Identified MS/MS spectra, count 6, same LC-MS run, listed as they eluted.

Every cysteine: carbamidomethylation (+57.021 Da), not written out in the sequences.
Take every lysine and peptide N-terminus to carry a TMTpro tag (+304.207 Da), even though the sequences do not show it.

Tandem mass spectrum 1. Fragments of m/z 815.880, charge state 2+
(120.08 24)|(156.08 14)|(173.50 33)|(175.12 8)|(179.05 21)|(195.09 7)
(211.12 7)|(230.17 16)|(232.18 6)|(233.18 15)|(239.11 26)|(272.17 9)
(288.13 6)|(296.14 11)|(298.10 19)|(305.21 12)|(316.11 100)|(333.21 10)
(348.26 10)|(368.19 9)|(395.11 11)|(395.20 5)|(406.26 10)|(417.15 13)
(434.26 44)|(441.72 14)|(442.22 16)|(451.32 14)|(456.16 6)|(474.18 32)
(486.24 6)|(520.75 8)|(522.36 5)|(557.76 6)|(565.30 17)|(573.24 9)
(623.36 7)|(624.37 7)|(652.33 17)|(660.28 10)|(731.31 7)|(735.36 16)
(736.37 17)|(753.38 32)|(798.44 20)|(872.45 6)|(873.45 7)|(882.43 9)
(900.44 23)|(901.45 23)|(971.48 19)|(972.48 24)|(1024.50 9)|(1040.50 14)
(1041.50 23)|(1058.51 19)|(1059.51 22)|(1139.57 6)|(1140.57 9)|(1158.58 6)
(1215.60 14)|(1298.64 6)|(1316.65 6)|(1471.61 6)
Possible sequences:
- EMSTFASVGTHC, probability 99%
PTMs: only the fixed ones | Calculated mass: 1629.7452 Da | Protein match: Prosaposin receptor GPR37 (Gpr37, Q9QYC6) | Residues: 592-603 | Precursor neutral mass: 1629.745 Da | Order taken from the database: none
Peak labels:
(120.08 24) <imm(F)>|(156.08 14) <unassigned>|(173.50 33) <unassigned>|(175.12 8) <unassigned>|(179.05 21) <y1+>|(195.09 7) <unassigned>
(211.12 7) <int(TH-CO)>|(230.17 16) <unassigned>|(232.18 6) <unassigned>|(233.18 15) <unassigned>|(239.11 26) <int(TH)>|(272.17 9) <unassigned>
(288.13 6) <unassigned>|(296.14 11) <int(GTH)>|(298.10 19) <y2-H2O+>|(305.21 12) <whole tag>|(316.11 100) <y2+>|(333.21 10) <unassigned>
(348.26 10) <unassigned>|(368.19 9) <unassigned>|(395.11 11) <unassigned>|(395.20 5) <int(VGTH)>|(406.26 10) <a1+>|(417.15 13) <y3+>
(434.26 44) <b1+>|(441.72 14) <unassigned>|(442.22 16) <unassigned>|(451.32 14) <unassigned>|(456.16 6) <y4-H2O+>|(474.18 32) <y4+>
(486.24 6) <unassigned>|(520.75 8) <unassigned>|(522.36 5) <unassigned>|(557.76 6) <unassigned>|(565.30 17) <b2+>|(573.24 9) <y5+>
(623.36 7) <unassigned>|(624.37 7) <unassigned>|(652.33 17) <b3+>|(660.28 10) <y6+>|(731.31 7) <y7+>|(735.36 16) <b4-H2O+>
(736.37 17) <unassigned>|(753.38 32) <b4+>|(798.44 20) <unassigned>|(872.45 6) <a5+>|(873.45 7) <a5+ isotope>|(882.43 9) <b5-H2O+>
(900.44 23) <b5+>|(901.45 23) <b5+ isotope>|(971.48 19) <b6+>|(972.48 24) <unassigned>|(1024.50 9) <unassigned>|(1040.50 14) <b7-H2O+>
(1041.50 23) <unassigned>|(1058.51 19) <b7+>|(1059.51 22) <b7+ isotope>|(1139.57 6) <b8-H2O+>|(1140.57 9) <unassigned>|(1158.58 6) <unassigned>
(1215.60 14) <unassigned>|(1298.64 6) <unassigned>|(1316.65 6) <unassigned>|(1471.61 6) <unassigned>

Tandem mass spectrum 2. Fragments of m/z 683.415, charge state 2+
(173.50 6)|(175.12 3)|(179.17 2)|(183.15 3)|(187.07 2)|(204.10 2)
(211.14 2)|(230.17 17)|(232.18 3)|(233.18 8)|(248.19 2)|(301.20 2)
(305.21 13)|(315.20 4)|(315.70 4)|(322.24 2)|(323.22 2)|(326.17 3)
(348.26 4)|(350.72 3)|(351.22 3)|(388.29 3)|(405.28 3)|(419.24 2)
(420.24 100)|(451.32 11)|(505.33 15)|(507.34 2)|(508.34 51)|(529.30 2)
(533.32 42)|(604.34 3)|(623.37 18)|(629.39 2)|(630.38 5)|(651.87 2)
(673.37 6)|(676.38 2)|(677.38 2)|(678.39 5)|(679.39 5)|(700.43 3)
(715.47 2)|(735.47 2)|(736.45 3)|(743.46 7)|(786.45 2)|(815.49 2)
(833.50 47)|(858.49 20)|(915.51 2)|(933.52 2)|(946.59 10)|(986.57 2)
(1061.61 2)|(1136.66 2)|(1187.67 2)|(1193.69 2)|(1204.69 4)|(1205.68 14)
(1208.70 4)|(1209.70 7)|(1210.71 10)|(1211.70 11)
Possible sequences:
- DIPIDGK, probability 99%
PTMs: only the fixed ones | Calculated mass: 1364.8161 Da | Protein match: Complement component C8 beta chain (C8b, P55314) | Residues: 540-546 | Precursor neutral mass: 1364.815 Da | Order taken from the database: none
Peak labels:
(173.50 6) <unassigned>|(175.12 3) <unassigned>|(179.17 2) <unassigned>|(183.15 3) <int(IP-CO)>|(187.07 2) <unassigned>|(204.10 2) <unassigned>
(211.14 2) <int(IP)>|(230.17 17) <unassigned>|(232.18 3) <unassigned>|(233.18 8) <unassigned>|(248.19 2) <unassigned>|(301.20 2) <unassigned>
(305.21 13) <whole tag>|(315.20 4) <unassigned>|(315.70 4) <unassigned>|(322.24 2) <unassigned>|(323.22 2) <unassigned>|(326.17 3) <int(PID)>
(348.26 4) <unassigned>|(350.72 3) <unassigned>|(351.22 3) <unassigned>|(388.29 3) <unassigned>|(405.28 3) <unassigned>|(419.24 2) <unassigned>
(420.24 100) <b1+>|(451.32 11) <y1+>|(505.33 15) <a2+>|(507.34 2) <unassigned>|(508.34 51) <y2+>|(529.30 2) <unassigned>
(533.32 42) <b2+>|(604.34 3) <unassigned>|(623.37 18) <y3+>|(629.39 2) <unassigned>|(630.38 5) <b3+>|(651.87 2) <unassigned>
(673.37 6) <unassigned>|(676.38 2) <unassigned>|(677.38 2) <unassigned>|(678.39 5) <unassigned>|(679.39 5) <unassigned>|(700.43 3) <unassigned>
(715.47 2) <a4+>|(735.47 2) <unassigned>|(736.45 3) <y4+>|(743.46 7) <b4+>|(786.45 2) <unassigned>|(815.49 2) <y5-H2O+>
(833.50 47) <y5+>|(858.49 20) <b5+>|(915.51 2) <b6+>|(933.52 2) <unassigned>|(946.59 10) <y6+>|(986.57 2) <unassigned>
(1061.61 2) <unassigned>|(1136.66 2) <unassigned>|(1187.67 2) <unassigned>|(1193.69 2) <unassigned>|(1204.69 4) <unassigned>|(1205.68 14) <unassigned>
(1208.70 4) <unassigned>|(1209.70 7) <unassigned>|(1210.71 10) <unassigned>|(1211.70 11) <unassigned>

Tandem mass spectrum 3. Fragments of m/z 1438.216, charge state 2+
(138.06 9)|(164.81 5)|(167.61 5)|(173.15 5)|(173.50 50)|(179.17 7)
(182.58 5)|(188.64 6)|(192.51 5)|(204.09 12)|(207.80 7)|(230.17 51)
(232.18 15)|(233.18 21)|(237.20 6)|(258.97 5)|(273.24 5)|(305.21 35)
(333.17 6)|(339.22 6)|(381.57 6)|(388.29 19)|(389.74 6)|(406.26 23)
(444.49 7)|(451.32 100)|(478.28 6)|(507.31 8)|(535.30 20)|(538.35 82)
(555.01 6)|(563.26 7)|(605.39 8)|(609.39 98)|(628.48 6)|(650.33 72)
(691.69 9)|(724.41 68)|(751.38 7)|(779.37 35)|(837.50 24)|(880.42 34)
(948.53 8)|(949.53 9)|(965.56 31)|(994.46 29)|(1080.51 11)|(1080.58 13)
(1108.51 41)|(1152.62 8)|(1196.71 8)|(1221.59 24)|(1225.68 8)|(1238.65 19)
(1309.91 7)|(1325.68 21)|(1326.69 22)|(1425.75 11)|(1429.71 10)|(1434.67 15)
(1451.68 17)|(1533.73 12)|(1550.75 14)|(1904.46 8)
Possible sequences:
- TEDETNNLTEVSSADQLDASK, probability 99%
PTMs: only the fixed ones | Calculated mass: 2874.4228 Da | Protein match: WD repeat-containing protein 44 (Wdr44, Q9R037) | Residues: 143-163 | Precursor neutral mass: 2874.417 Da | Order taken from the database: T9-E10, S13-A14
Peak labels:
(138.06 9) <unassigned>|(164.81 5) <unassigned>|(167.61 5) <unassigned>|(173.15 5) <unassigned>|(173.50 50) <unassigned>|(179.17 7) <unassigned>
(182.58 5) <unassigned>|(188.64 6) <unassigned>|(192.51 5) <unassigned>|(204.09 12) <unassigned>|(207.80 7) <unassigned>|(230.17 51) <unassigned>
(232.18 15) <unassigned>|(233.18 21) <unassigned>|(237.20 6) <unassigned>|(258.97 5) <unassigned>|(273.24 5) <unassigned>|(305.21 35) <whole tag>
(333.17 6) <unassigned>|(339.22 6) <unassigned>|(381.57 6) <unassigned>|(388.29 19) <unassigned>|(389.74 6) <unassigned>|(406.26 23) <b1+>
(444.49 7) <unassigned>|(451.32 100) <y1+>|(478.28 6) <unassigned>|(507.31 8) <a2+>|(535.30 20) <b2+>|(538.35 82) <y2+>
(555.01 6) <unassigned>|(563.26 7) <unassigned>|(605.39 8) <unassigned>|(609.39 98) <y3+>|(628.48 6) <unassigned>|(650.33 72) <b3+>
(691.69 9) <unassigned>|(724.41 68) <y4+>|(751.38 7) <a4+>|(779.37 35) <b4+>|(837.50 24) <y5+>|(880.42 34) <b5+>
(948.53 8) <y6-NH3+>|(949.53 9) <y6-NH3+ isotope>|(965.56 31) <y6+>|(994.46 29) <b6+>|(1080.51 11) <a7+>|(1080.58 13) <y7+>
(1108.51 41) <b7+>|(1152.62 8) <unassigned>|(1196.71 8) <unassigned>|(1221.59 24) <b8+>|(1225.68 8) <unassigned>|(1238.65 19) <y9+>
(1309.91 7) <unassigned>|(1325.68 21) <y10+>|(1326.69 22) <y10+ isotope>|(1425.75 11) <unassigned>|(1429.71 10) <prec-NH3++>|(1434.67 15) <b10-NH3+>
(1451.68 17) <b10+>|(1533.73 12) <b11-NH3+>|(1550.75 14) <b11+>|(1904.46 8) <unassigned>

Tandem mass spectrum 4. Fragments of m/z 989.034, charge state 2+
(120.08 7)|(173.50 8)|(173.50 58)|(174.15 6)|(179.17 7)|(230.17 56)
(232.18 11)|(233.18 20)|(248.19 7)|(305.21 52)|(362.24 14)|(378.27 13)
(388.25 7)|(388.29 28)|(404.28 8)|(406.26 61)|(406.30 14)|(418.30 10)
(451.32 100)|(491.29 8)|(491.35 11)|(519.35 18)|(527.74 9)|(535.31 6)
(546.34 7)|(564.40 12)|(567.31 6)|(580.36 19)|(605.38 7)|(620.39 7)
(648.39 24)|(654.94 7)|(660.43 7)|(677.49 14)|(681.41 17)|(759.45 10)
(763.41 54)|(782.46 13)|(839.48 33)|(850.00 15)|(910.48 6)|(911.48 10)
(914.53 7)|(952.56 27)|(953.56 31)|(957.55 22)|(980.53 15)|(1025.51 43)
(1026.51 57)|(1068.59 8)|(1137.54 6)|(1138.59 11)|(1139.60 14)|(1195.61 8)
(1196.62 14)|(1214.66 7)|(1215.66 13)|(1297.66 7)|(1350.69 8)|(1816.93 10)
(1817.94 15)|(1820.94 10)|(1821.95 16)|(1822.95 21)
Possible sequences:
- TLEDFDLGTTEK, probability 99%
PTMs: only the fixed ones | Calculated mass: 1976.0599 Da | Protein match: Citramalyl-CoA lyase, mitochondrial (Clybl, Q5I0K3) | Residues: 91-102 | Precursor neutral mass: 1976.053 Da | Order taken from the database: none
Peak labels:
(120.08 7) <imm(F)>|(173.50 8) <unassigned>|(173.50 58) <unassigned>|(174.15 6) <unassigned>|(179.17 7) <unassigned>|(230.17 56) <unassigned>
(232.18 11) <unassigned>|(233.18 20) <unassigned>|(248.19 7) <unassigned>|(305.21 52) <whole tag>|(362.24 14) <unassigned>|(378.27 13) <a1+>
(388.25 7) <unassigned>|(388.29 28) <unassigned>|(404.28 8) <unassigned>|(406.26 61) <b1+>|(406.30 14) <unassigned>|(418.30 10) <unassigned>
(451.32 100) <y1+>|(491.29 8) <unassigned>|(491.35 11) <a2+>|(519.35 18) <b2+>|(527.74 9) <unassigned>|(535.31 6) <unassigned>
(546.34 7) <unassigned>|(564.40 12) <unassigned>|(567.31 6) <unassigned>|(580.36 19) <y2+>|(605.38 7) <unassigned>|(620.39 7) <a3+>
(648.39 24) <b3+>|(654.94 7) <unassigned>|(660.43 7) <unassigned>|(677.49 14) <unassigned>|(681.41 17) <y3+>|(759.45 10) <unassigned>
(763.41 54) <b4+>|(782.46 13) <y4+>|(839.48 33) <y5+>|(850.00 15) <unassigned>|(910.48 6) <b5+>|(911.48 10) <unassigned>
(914.53 7) <unassigned>|(952.56 27) <y6+>|(953.56 31) <y6+ isotope>|(957.55 22) <unassigned>|(980.53 15) <prec-NH3++>|(1025.51 43) <b6+>
(1026.51 57) <unassigned>|(1068.59 8) <unassigned>|(1137.54 6) <unassigned>|(1138.59 11) <b7+>|(1139.60 14) <b7+ isotope>|(1195.61 8) <b8+>
(1196.62 14) <unassigned>|(1214.66 7) <y8+>|(1215.66 13) <unassigned>|(1297.66 7) <unassigned>|(1350.69 8) <unassigned>|(1816.93 10) <unassigned>
(1817.94 15) <unassigned>|(1820.94 10) <unassigned>|(1821.95 16) <unassigned>|(1822.95 21) <unassigned>

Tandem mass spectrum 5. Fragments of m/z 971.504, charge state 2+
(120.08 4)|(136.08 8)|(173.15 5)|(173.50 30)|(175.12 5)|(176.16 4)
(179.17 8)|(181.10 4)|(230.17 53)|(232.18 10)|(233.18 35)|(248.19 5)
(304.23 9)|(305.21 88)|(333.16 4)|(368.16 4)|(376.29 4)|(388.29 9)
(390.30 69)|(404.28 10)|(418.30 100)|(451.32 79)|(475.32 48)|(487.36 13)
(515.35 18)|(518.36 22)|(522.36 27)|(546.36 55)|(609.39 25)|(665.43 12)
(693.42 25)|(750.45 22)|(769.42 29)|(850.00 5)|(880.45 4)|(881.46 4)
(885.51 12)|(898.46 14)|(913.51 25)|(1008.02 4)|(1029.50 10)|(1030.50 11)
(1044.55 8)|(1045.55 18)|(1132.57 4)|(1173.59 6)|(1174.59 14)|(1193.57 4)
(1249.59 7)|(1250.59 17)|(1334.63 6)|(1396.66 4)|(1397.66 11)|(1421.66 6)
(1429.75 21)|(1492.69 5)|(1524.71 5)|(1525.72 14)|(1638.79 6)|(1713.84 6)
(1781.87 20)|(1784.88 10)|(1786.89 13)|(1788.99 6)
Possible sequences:
- IGAFGYMECSAK, probability 99%
PTMs: only the fixed ones | Calculated mass: 1940.9985 Da | Protein match: Transforming protein RhoA (Rhoa, P61589) | Residues: 151-162 | Precursor neutral mass: 1940.993 Da | Order taken from the database: none
Peak labels:
(120.08 4) <imm(F)>|(136.08 8) <imm(Y)>|(173.15 5) <unassigned>|(173.50 30) <unassigned>|(175.12 5) <unassigned>|(176.16 4) <unassigned>
(179.17 8) <unassigned>|(181.10 4) <unassigned>|(230.17 53) <unassigned>|(232.18 10) <unassigned>|(233.18 35) <unassigned>|(248.19 5) <unassigned>
(304.23 9) <unassigned>|(305.21 88) <whole tag>|(333.16 4) <int(GAFG)>|(368.16 4) <int(FGY)>|(376.29 4) <unassigned>|(388.29 9) <unassigned>
(390.30 69) <a1+>|(404.28 10) <unassigned>|(418.30 100) <b1+>|(451.32 79) <y1+>|(475.32 48) <b2+>|(487.36 13) <unassigned>
(515.35 18) <unassigned>|(518.36 22) <a3+>|(522.36 27) <y2+>|(546.36 55) <b3+>|(609.39 25) <y3+>|(665.43 12) <a4+>
(693.42 25) <b4+>|(750.45 22) <b5+>|(769.42 29) <y4+>|(850.00 5) <unassigned>|(880.45 4) <y5-H2O+>|(881.46 4) <y5-H2O+ isotope>
(885.51 12) <a6+>|(898.46 14) <y5+>|(913.51 25) <b6+>|(1008.02 4) <unassigned>|(1029.50 10) <y6+>|(1030.50 11) <y6+ isotope>
(1044.55 8) <b7+>|(1045.55 18) <unassigned>|(1132.57 4) <unassigned>|(1173.59 6) <b8+>|(1174.59 14) <unassigned>|(1193.57 4) <unassigned>
(1249.59 7) <y8+>|(1250.59 17) <unassigned>|(1334.63 6) <unassigned>|(1396.66 4) <y9+>|(1397.66 11) <unassigned>|(1421.66 6) <unassigned>
(1429.75 21) <unassigned>|(1492.69 5) <unassigned>|(1524.71 5) <y11+>|(1525.72 14) <unassigned>|(1638.79 6) <unassigned>|(1713.84 6) <unassigned>
(1781.87 20) <unassigned>|(1784.88 10) <unassigned>|(1786.89 13) <unassigned>|(1788.99 6) <unassigned>

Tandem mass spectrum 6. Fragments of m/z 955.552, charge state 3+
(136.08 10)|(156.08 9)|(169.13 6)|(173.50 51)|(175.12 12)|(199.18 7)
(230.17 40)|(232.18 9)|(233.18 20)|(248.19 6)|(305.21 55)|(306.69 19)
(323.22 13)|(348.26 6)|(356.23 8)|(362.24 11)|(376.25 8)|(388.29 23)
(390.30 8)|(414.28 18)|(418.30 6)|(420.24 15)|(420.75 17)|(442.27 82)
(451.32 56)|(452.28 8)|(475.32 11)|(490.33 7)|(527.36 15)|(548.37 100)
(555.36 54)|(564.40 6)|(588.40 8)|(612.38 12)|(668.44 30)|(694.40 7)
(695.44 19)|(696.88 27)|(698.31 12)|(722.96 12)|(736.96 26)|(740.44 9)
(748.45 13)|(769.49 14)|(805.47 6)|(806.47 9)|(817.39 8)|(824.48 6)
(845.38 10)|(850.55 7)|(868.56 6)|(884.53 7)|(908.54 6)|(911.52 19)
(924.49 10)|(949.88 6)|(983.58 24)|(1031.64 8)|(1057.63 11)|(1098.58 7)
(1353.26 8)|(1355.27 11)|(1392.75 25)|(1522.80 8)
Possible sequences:
- HIITVDGKPPTWSEFPK, probability 99%
PTMs: only the fixed ones | Calculated mass: 2863.6418 Da | Protein match: Fatty acid CoA ligase Acsl3 (Acsl3, Q63151) | Residues: 233-249 | Precursor neutral mass: 2863.634 Da | Order taken from the database: G7-K8, P9-T11
Peak labels:
(136.08 10) <unassigned>|(156.08 9) <unassigned>|(169.13 6) <unassigned>|(173.50 51) <unassigned>|(175.12 12) <unassigned>|(199.18 7) <unassigned>
(230.17 40) <unassigned>|(232.18 9) <unassigned>|(233.18 20) <unassigned>|(248.19 6) <unassigned>|(305.21 55) <whole tag>|(306.69 19) <unassigned>
(323.22 13) <unassigned>|(348.26 6) <unassigned>|(356.23 8) <unassigned>|(362.24 11) <unassigned>|(376.25 8) <unassigned>|(388.29 23) <unassigned>
(390.30 8) <unassigned>|(414.28 18) <a1+>|(418.30 6) <unassigned>|(420.24 15) <unassigned>|(420.75 17) <unassigned>|(442.27 82) <b1+>
(451.32 56) <y1+>|(452.28 8) <unassigned>|(475.32 11) <unassigned>|(490.33 7) <int(GK)>|(527.36 15) <a2+>|(548.37 100) <y2+>
(555.36 54) <b2+>|(564.40 6) <unassigned>|(588.40 8) <unassigned>|(612.38 12) <unassigned>|(668.44 30) <b3+>|(694.40 7) <unassigned>
(695.44 19) <y3+>|(696.88 27) <y9++>|(698.31 12) <int(PPTWSE)>|(722.96 12) <unassigned>|(736.96 26) <b8++>|(740.44 9) <unassigned>
(748.45 13) <unassigned>|(769.49 14) <b4+>|(805.47 6) <unassigned>|(806.47 9) <y4-H2O+>|(817.39 8) <unassigned>|(824.48 6) <y4+>
(845.38 10) <unassigned>|(850.55 7) <b5-H2O+>|(868.56 6) <b5+>|(884.53 7) <b11++>|(908.54 6) <unassigned>|(911.52 19) <y5+>
(924.49 10) <unassigned>|(949.88 6) <prec-NH3+++>|(983.58 24) <b6+>|(1031.64 8) <unassigned>|(1057.63 11) <unassigned>|(1098.58 7) <unassigned>
(1353.26 8) <unassigned>|(1355.27 11) <unassigned>|(1392.75 25) <y9+>|(1522.80 8) <unassigned>

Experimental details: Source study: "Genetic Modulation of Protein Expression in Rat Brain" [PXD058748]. The sample was obtained from Rattus norvegicus. Conditions of this sample: material: whole brain. Enzyme used for proteolysis: trypsin. Note that the data were acquired on Orbitrap Fusion with HCD fragmentation.